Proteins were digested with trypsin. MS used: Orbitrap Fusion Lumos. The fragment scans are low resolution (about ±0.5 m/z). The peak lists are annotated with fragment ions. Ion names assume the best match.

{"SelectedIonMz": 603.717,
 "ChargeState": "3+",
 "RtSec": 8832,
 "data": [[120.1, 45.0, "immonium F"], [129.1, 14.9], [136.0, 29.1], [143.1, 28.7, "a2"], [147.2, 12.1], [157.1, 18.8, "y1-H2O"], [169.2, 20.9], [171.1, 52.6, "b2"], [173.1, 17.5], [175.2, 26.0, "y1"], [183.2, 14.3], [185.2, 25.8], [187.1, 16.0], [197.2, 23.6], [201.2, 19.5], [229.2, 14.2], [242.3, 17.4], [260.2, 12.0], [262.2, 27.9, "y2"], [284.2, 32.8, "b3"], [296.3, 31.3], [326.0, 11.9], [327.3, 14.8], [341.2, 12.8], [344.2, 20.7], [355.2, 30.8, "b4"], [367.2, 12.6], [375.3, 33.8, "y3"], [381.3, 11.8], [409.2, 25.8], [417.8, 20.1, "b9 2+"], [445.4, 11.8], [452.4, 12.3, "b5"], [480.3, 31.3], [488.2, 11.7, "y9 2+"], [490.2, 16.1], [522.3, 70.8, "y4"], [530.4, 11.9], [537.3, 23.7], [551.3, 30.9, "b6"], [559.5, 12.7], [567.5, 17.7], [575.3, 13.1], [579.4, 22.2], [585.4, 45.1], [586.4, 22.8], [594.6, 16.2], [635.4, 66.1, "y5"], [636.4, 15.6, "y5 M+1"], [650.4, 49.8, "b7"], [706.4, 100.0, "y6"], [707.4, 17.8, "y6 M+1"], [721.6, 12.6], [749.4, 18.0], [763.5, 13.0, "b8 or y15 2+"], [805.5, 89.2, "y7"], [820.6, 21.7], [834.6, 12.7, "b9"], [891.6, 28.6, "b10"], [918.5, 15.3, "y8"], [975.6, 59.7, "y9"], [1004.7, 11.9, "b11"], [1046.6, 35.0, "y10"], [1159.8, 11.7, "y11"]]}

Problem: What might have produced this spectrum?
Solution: {"VALAPVVIAGIVALFLSR": "high"}

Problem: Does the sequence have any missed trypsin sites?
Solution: Missed cleavages: none.

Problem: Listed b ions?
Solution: b2, b3, b4, b5, b6, b7, b9, b10 and b11.

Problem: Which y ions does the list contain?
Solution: y1, y2, y3, y4, y5, y6, y7, y8, y9, y10 and y11.

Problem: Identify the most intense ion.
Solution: For m/z 706.4, the assignment is y6: the last 6 residues (ALFLSR), charge 1+.